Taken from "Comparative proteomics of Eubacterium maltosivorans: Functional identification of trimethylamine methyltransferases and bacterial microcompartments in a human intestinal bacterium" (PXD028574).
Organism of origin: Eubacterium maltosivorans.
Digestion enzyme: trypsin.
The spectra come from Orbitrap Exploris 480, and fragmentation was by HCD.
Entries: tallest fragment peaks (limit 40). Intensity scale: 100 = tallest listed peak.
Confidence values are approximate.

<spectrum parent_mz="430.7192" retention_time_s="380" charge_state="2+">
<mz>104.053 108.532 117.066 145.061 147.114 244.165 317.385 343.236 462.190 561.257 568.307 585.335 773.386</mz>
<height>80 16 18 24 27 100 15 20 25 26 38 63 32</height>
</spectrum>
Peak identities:
y_2	244.165
imm M	104.053
y_5	585.335
y_5-NH3	568.307
y_7	773.386
y_1	147.114
b_2	145.061
y_3	343.236
a_2	117.066
Leading candidate: SGMQNVPK
Probability correct: 0.99
Other possibilities: nothing close
PTMs: none
Elemental formula: C35H61N11O12S
Calculated mass: 859.4222 Da
Mass error: +1.9 ppm
Matched intensity: 83%
Backbone bonds with an ion: 6 of 7
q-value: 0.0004
From protein: Dihydroxy-acid dehydratase (ilvD, A0A4P9C8D8)
Protein's organism: Eubacterium maltosivorans
Stretches of unproven order: Q4-N5